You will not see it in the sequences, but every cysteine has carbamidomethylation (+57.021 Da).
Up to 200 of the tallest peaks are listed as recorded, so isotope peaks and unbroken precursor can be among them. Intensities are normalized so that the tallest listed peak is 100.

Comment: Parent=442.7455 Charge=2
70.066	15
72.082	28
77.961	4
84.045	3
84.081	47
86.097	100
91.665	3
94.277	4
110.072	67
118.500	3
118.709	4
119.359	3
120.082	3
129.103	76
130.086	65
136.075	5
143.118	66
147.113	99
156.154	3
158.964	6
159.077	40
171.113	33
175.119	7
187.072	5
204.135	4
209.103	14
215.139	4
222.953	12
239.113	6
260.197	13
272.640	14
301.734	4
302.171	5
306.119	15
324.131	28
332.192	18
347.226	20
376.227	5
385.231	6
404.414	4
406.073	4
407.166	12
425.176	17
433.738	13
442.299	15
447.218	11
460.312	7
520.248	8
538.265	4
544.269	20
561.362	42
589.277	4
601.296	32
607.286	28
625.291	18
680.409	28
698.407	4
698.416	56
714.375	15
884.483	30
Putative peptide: DAHTISLK 99%
Elemental formula: C38H65N11O13 | Calculated monoisotopic mass: 883.4763 Da | Cleavages seen: 7 of 7 | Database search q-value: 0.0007 | Source protein: 60S ribosomal protein L21-A (BJF96_g8705, A0A2J8DQX4) | Taxon: Verticillium dahliae | Precursor neutral mass: 883.476 Da | Order not shown by the fragments: none
Peak labels: y1 (147.113), y2 (260.197), y3 (347.226), y4 (460.312), y5 (561.362), y6 (698.416), y7^2 (385.231), b2 (187.072), b3 (324.131), b4 (425.176), b5 (538.265), b6 (625.291), y1-H2O (129.103), y1-NH3 (130.086), y4-H2O (442.299), y6-H2O (680.409), y7-H2O^2 (376.227), b3-H2O (306.119), b4-H2O (407.166), b5-H2O (520.248), b6-H2O (607.286), a2 (159.077), parent-H2O^2 (433.738), parent (884.483), int AH (209.103), int TI (215.139), int HT (239.113), int TIS (302.171), imm(K-NH3) (84.081), imm(L/I) (86.097), imm(H) (110.072)

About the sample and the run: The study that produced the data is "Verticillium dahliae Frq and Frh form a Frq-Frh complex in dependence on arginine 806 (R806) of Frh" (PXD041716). Source species: Verticillium dahliae JR2. The sample: strain: JR2; material: mycelium; medium: simulated xylem medium; time: 2 days; extract: GFP pull-down eluate. Cleaved with trypsin. Note that the instrument was Q Exactive HF. Where isotope peaks gave a fragment's charge, it was converted to its singly charged m/z.